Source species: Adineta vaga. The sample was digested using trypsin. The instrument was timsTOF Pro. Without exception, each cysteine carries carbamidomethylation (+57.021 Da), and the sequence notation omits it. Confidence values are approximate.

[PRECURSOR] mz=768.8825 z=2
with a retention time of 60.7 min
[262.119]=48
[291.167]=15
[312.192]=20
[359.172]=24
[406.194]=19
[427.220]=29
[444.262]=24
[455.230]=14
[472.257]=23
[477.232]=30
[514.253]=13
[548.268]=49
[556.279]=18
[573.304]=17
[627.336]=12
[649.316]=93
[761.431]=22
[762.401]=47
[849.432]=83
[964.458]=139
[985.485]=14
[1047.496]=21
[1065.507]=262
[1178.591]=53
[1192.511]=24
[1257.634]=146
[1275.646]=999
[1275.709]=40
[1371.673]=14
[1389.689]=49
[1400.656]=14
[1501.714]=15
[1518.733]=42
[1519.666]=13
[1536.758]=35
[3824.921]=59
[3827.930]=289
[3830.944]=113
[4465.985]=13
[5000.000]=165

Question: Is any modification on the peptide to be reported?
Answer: No, there is none to report.

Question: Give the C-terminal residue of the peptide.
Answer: That is lysine (K).

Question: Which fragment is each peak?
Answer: {"262.119": "b(2)", "291.167": "y(3)", "312.192": "int(PLT)", "359.172": "b(3)", "406.194": "y(4)", "427.220": "int(PLTD)", "444.262": "a(4)", "455.230": "b(4)-NH3", "472.257": "b(4)", "477.232": "y(5)", "514.253": "int(PLTDS)", "548.268": "y(6)", "556.279": "b(5)-NH3", "573.304": "b(5)", "627.336": "int(PLTDSL)", "649.316": "y(7)", "762.401": "y(8)", "849.432": "y(9)", "964.458": "y(10)", "1047.496": "y(11)-H2O", "1065.507": "y(11)", "1178.591": "y(12)", "1257.634": "y(13)-H2O", "1275.646": "y(13)", "1371.673": "y(14)-H2O", "1389.689": "y(14)", "1536.758": "precursor"}

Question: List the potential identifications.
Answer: FNPLTDSLTAADGSK
Confidence: 0.99

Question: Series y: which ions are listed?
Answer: y3, y4, y5, y6, y7, y8, y9, y10, y11, y12, y13 and y14.